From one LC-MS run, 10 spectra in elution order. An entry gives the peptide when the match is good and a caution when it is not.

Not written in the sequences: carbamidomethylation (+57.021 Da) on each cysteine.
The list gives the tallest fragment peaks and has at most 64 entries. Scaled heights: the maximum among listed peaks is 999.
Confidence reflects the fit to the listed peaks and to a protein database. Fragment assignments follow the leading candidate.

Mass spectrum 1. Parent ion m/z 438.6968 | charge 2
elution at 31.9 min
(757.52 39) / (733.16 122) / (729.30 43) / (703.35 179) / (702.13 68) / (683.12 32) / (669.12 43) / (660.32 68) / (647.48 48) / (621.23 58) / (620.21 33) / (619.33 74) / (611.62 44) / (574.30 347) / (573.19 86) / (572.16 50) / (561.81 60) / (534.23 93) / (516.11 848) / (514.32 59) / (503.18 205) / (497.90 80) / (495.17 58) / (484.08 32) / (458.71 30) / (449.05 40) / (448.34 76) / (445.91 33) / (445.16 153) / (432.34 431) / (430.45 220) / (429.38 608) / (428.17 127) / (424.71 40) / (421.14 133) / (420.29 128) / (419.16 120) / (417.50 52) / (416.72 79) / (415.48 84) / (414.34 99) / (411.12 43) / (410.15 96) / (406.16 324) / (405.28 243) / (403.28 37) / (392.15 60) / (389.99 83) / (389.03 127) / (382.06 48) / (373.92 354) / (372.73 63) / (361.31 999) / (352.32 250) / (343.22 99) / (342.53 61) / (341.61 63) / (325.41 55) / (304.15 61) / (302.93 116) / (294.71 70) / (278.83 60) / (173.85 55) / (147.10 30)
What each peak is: 302.93 -> b2 | 343.22 -> y3-H2O or y7-H2O(2+) | 352.32 -> y7(2+) | 361.31 -> y3 | 373.92 -> b3 | 429.38 -> p-H2O(2+) | 432.34 -> y4 | 445.16 -> b4 | 503.18 -> y5 | 516.11 -> b5 | 573.19 -> b6 | 574.30 -> y6 | 702.13 -> b7 | 703.35 -> y7
Assignment: (+42.01)-MEAAAGER
Confidence in the match: almost certain
Could also be: none in contention
Modifications: acetylation on the N-terminus | Monoisotopic mass: 875.3807 Da | Error: -1.9 ppm | Bonds covered: 7 of 7 | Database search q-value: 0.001

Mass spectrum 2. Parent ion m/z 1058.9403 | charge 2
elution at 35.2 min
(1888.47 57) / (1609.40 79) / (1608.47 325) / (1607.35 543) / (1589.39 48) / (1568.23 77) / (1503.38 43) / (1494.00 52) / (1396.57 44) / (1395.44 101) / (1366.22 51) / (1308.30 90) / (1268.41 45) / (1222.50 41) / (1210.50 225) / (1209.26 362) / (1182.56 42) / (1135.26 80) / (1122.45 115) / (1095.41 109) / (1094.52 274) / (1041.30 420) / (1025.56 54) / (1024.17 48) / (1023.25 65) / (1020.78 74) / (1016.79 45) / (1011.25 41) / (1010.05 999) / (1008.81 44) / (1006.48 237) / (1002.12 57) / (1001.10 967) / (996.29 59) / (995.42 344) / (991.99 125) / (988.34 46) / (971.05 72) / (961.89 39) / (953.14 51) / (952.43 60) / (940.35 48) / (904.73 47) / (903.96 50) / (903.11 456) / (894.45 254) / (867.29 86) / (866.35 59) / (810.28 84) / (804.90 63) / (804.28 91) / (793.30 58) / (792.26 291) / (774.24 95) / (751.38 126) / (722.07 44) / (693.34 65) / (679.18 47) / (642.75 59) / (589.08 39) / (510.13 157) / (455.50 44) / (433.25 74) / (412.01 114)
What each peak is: 412.01 -> b4-H3PO4 | 433.25 -> y4 | 510.13 -> b4 | 589.08 -> b5-H2O | 722.07 -> b6 | 751.38 -> y7 | 792.26 -> b7-NH3 | 793.30 -> b7-NH3 M+1 | 804.28 -> y15(2+) | 810.28 -> b8-H3PO4 | 866.35 -> y8 | 903.11 -> y17-H3PO4(2+) | 995.42 -> y9 | 996.29 -> y9 M+1 | 1006.48 -> b9-NH3 | 1010.05 -> p-H3PO4(2+) | 1023.25 -> b9 | 1024.17 -> b9 M+1 | 1094.52 -> y10 | 1095.41 -> y10 M+1 | 1122.45 -> b10 | 1209.26 -> y11 | 1268.41 -> b12-H3PO4 | 1308.30 -> y12 | 1395.44 -> y13 | 1396.57 -> y13 M+1 | 1607.35 -> y15 | 1608.47 -> y15 M+1
Assignment: ITS(+79.97)QPDSVDVEDCASSAQK
Confidence in the match: more likely than not
Could also be: IT(+79.97)SQPDSVDVEDCASSAQK, less likely
The site of the modification is ambiguous.

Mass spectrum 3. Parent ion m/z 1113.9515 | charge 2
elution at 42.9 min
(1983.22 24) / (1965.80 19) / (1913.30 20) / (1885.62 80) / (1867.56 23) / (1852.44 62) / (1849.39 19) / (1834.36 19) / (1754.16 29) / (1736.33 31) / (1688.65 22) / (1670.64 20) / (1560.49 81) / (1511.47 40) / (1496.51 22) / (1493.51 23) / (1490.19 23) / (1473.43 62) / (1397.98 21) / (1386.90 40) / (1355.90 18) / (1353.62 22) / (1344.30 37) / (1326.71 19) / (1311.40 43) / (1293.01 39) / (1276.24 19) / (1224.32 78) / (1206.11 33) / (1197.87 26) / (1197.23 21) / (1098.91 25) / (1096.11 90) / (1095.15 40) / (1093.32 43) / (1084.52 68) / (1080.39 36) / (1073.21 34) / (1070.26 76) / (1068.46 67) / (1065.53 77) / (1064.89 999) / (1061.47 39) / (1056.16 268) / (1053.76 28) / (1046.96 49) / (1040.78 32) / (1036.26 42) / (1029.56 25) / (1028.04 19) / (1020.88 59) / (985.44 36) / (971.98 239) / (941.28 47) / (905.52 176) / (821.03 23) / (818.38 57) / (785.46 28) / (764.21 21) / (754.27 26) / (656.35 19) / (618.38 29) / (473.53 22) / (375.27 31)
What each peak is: 375.27 -> y3 | 618.38 -> y5 | 656.35 -> b7-H3PO4 | 754.27 -> b7 | 785.46 -> b8-H3PO4 | 818.38 -> y7 | 905.52 -> y8 | 971.98 -> y17-H3PO4(2+) | 985.44 -> y16(2+) | 1020.88 -> y17(2+) | 1061.47 -> b10-H3PO4 | 1064.89 -> p-H3PO4(2+) | 1068.46 -> y9 | 1070.26 -> y18(2+) | 1224.32 -> b11-H3PO4 | 1311.40 -> b12-H3PO4 | 1344.30 -> y11 | 1473.43 -> y12 | 1496.51 -> b13 | 1511.47 -> b14-H3PO4 | 1560.49 -> y13 | 1670.64 -> y14-H2O | 1688.65 -> y14 | 1852.44 -> b16 | 1885.62 -> b17-H3PO4
Assignment: SVAS(+79.97)NQSEM(+15.99)EYSSLQDMPK
Confidence in the match: highly likely
Could also be: SVASNQS(+79.97)EM(+15.99)EYSSLQDMPK, less likely
The site of the modification is ambiguous.
Modifications: phosphorylation on S4 and oxidation on M9 | Monoisotopic mass: 2225.8858 Da | Error: +1.2 ppm | Bonds covered: 13 of 18

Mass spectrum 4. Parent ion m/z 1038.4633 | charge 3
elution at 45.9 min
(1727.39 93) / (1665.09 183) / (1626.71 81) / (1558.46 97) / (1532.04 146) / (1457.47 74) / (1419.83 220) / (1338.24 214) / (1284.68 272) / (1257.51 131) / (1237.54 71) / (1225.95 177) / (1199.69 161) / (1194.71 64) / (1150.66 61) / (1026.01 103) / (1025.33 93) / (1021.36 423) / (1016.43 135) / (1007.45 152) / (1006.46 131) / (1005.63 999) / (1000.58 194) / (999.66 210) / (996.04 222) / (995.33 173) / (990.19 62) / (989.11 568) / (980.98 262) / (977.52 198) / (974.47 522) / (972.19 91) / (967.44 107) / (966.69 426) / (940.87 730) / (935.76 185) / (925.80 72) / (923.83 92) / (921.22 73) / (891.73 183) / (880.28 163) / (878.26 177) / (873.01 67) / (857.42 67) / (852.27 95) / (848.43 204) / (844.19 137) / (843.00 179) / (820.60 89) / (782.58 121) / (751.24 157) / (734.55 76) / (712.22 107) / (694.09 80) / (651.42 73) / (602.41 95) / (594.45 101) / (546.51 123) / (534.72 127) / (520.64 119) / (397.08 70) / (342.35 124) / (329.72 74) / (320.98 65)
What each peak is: nothing assigned
Assignment: unassigned

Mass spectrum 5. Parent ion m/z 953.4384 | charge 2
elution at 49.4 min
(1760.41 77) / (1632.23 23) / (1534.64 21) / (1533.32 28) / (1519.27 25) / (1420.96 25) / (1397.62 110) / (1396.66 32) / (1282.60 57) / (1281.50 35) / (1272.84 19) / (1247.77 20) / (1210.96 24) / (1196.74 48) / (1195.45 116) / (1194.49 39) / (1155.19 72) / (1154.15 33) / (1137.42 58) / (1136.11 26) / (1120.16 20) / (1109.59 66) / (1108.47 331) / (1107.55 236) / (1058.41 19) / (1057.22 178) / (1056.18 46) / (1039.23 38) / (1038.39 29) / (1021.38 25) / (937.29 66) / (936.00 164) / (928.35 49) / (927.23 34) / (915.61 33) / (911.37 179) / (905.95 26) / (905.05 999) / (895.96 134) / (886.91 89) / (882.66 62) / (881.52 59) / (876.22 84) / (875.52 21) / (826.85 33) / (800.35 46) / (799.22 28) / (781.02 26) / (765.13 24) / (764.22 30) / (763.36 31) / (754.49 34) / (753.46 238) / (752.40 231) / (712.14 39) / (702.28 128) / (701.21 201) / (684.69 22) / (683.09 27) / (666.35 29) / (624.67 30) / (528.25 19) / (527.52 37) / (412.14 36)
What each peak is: 412.14 -> b4-H3PO4 | 701.21 -> b7-H3PO4 | 712.14 -> b6 | 752.40 -> y7 | 799.22 -> b7 | 875.52 -> y15(2+) | 876.22 -> y16-H3PO4(2+) | 881.52 -> y8 | 927.23 -> b9-H3PO4 | 1056.18 -> b10-H3PO4 | 1107.55 -> y10 | 1194.49 -> y11 | 1281.50 -> y12 | 1396.66 -> y13
Assignment: GVS(+79.97)WDSSPEEPGPLLQK
Confidence in the match: almost certain
Could also be: none in contention
Modifications: phosphorylation on S3 | Monoisotopic mass: 1904.8557 Da | Error: +3.4 ppm | Bonds covered: 7 of 16 | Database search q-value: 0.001

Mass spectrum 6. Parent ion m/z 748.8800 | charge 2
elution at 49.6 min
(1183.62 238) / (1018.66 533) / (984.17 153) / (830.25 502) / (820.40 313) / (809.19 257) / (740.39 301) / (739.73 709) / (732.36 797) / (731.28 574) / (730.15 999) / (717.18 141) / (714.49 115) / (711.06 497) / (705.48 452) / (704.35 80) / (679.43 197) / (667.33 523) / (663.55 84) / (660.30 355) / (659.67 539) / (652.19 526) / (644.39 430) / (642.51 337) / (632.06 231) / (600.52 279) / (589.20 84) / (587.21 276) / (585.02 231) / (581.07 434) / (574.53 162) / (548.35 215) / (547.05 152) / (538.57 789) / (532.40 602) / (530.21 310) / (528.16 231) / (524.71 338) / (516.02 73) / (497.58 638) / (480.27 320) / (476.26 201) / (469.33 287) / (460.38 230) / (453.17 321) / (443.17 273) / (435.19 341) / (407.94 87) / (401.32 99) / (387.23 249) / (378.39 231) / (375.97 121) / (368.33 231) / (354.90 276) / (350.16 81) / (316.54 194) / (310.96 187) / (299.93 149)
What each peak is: nothing assigned
Assignment: no confident match

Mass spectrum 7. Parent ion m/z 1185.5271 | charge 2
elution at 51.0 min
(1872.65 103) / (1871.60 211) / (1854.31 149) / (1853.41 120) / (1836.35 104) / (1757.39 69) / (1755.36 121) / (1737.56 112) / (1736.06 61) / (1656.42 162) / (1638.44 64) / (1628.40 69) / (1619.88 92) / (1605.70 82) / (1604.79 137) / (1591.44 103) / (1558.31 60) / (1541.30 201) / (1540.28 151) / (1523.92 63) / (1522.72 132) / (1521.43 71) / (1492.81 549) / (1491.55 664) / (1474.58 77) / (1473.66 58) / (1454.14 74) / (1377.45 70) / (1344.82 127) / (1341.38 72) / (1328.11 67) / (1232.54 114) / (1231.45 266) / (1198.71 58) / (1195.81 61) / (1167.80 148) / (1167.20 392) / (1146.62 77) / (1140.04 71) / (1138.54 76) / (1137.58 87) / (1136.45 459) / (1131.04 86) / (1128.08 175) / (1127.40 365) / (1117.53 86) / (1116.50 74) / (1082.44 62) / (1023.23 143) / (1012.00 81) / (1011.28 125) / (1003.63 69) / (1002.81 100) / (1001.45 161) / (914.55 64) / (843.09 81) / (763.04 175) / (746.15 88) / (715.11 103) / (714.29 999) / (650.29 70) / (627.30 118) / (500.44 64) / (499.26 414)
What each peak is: 499.26 -> y4 | 500.44 -> y4 M+1 | 627.30 -> y5 | 714.29 -> y6 | 715.11 -> y6 M+1 | 746.15 -> y13(2+) | 914.55 -> y8 | 1001.45 -> y9 | 1116.50 -> y10 | 1136.45 -> p-H3PO4(2+) | 1231.45 -> y11 | 1232.54 -> y11 M+1 | 1341.38 -> a11 | 1344.82 -> y12 | 1473.66 -> y13-H2O | 1474.58 -> y13-NH3 | 1491.55 -> y13 | 1604.79 -> y14 | 1605.70 -> y14 M+1 | 1638.44 -> b14-H2O | 1656.42 -> b14 | 1871.60 -> b16 | 1872.65 -> b16 M+1
Assignment: YSS(+79.97)CSTIFLDDSTVSQPNLR
Confidence in the match: about even
Could also be: YSSCS(+79.97)TIFLDDSTVSQPNLR, less likely; YS(+79.97)SCSTIFLDDSTVSQPNLR, less likely
The site of the modification is ambiguous.

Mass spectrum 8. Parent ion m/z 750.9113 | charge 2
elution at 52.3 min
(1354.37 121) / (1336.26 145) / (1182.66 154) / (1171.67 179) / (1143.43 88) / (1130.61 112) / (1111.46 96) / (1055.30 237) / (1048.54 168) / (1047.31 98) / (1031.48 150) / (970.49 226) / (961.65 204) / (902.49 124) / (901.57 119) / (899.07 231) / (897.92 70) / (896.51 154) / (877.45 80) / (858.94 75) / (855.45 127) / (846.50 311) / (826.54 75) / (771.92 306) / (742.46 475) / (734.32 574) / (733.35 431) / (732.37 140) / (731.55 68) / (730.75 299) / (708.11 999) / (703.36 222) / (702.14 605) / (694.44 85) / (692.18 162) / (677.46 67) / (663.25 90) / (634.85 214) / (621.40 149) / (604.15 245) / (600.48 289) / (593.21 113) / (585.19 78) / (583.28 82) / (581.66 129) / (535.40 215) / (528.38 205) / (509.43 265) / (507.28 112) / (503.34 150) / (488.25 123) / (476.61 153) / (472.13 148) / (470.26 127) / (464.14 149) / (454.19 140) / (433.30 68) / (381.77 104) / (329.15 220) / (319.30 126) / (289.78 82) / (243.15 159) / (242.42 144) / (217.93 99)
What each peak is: nothing assigned
Assignment: no confident match

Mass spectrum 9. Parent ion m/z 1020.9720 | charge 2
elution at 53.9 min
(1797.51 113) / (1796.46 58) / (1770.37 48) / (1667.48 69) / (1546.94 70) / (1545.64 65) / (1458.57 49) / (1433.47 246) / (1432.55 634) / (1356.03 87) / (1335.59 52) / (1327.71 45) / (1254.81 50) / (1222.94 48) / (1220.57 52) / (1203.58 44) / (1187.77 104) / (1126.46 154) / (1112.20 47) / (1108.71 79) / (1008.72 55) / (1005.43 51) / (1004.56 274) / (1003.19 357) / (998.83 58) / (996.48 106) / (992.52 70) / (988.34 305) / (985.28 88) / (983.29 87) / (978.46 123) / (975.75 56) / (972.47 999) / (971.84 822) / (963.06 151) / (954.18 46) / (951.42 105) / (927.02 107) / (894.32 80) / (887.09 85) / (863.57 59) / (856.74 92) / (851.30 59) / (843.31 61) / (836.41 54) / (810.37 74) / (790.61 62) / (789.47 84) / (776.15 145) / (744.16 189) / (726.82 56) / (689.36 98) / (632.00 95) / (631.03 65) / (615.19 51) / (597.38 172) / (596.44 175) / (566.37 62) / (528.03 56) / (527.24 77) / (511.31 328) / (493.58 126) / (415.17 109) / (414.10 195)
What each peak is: nothing assigned
Assignment: not identified

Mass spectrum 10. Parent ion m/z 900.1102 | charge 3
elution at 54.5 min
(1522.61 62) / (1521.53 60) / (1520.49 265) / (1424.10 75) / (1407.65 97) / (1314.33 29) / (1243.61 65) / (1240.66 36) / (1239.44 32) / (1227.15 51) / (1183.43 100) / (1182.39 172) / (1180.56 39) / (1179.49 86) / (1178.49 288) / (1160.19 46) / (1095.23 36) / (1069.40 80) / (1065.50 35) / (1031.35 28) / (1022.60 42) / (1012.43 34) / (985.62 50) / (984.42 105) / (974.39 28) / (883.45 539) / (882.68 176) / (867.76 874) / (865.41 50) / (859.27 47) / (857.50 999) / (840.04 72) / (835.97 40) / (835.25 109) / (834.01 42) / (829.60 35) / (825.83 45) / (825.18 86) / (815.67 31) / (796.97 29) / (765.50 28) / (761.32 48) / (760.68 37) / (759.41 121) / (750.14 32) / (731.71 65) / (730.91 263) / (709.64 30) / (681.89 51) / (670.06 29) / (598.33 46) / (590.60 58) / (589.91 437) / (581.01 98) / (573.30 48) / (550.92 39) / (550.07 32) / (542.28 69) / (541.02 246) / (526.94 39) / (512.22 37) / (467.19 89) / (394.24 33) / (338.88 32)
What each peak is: 541.02 -> y10-H3PO4(2+) or y9(2+) | 589.91 -> y10(2+) | 859.27 -> b7 | 867.76 -> p-H3PO4(3+) | 984.42 -> y8 | 1031.35 -> b20-H3PO4(2+) | 1069.40 -> b9 | 1178.49 -> y10 | 1179.49 -> y10 M+1 | 1182.39 -> b10 | 1183.43 -> b10 M+1 | 1239.44 -> b11 | 1407.65 -> b13
Assignment: (-17.03)-QDDS(+79.97)PPRPIIGPALPPGFIKS(+79.97)PQK
Confidence in the match: almost certain
Could also be: none in contention
Modifications: cyclisation to pyroglutamate on the N-terminus, phosphorylation on S4 and phosphorylation on S21 | Monoisotopic mass: 2697.2969 Da | Error: +4.4 ppm | Bonds covered: 7 of 23 | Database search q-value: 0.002

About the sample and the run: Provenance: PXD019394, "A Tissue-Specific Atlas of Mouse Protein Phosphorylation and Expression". The analysed material came from Mus musculus. The sample: run type: fraction series; material: testis; extract: phosphopeptides, SCX-IMAC enrichment; fraction: 3. Digestion: trypsin. The fragmentation method was CID, and the measurements were made on LTQ Orbitrap. The fragment scans are low resolution (about ±0.5 m/z).